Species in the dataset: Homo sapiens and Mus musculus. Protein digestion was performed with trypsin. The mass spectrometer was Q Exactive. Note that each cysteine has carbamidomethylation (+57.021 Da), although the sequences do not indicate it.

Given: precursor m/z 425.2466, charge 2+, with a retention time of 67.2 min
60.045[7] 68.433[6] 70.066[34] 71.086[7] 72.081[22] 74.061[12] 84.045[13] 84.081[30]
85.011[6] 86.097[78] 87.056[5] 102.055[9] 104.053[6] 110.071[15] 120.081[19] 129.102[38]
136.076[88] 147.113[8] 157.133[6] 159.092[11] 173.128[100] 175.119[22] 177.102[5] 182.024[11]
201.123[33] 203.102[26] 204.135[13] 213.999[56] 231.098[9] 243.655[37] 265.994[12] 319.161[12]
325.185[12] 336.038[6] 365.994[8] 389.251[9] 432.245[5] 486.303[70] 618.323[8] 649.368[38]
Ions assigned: 175.12 -> y1+, 389.25 -> y3+, 486.30 -> y4+, 243.66 -> y4++, 649.37 -> y5+, 325.19 -> y5++, 201.12 -> b2+, 60.05 -> a1+, 173.13 -> a2+, 70.07 -> imm(P), 74.06 -> imm(T), 86.10 -> imm(L/I), 136.08 -> imm(Y)
Match: SIYPITR (90%)
Modified residues: none
Elemental formula: C39H64N10O11
Calculated monoisotopic mass: 848.4756 Da
Error: +3.6 ppm
Cleavages seen: 4 of 6
Protein match: 12S rRNA N(4)-cytidine methyltransferase METTL15 (METTL15, A6NJ78)
Neutral mass: 848.479 Da
Residues whose order the peaks leave open: S1-I2, I5-T6